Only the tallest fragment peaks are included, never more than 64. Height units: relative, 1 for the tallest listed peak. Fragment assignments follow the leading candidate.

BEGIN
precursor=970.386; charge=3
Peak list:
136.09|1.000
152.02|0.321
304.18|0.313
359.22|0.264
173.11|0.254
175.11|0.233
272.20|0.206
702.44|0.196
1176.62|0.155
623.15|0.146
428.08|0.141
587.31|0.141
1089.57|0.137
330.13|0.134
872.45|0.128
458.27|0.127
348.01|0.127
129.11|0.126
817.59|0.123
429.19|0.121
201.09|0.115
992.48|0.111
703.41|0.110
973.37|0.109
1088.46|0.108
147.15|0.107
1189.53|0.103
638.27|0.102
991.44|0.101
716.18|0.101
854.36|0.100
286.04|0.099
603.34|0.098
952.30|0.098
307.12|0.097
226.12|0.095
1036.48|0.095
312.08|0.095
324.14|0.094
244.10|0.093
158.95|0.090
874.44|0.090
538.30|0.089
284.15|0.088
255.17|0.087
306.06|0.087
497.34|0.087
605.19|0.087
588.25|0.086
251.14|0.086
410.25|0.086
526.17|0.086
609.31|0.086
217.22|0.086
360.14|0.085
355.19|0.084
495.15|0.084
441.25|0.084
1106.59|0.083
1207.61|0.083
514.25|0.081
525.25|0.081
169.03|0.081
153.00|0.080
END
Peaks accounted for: none made
Leading candidate: unknown
Measured neutral mass: 2908.136 Da

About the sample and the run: Source organism: Mus musculus. MS used: Orbitrap Fusion Lumos. MS2 resolution: low (0.5 m/z tolerance).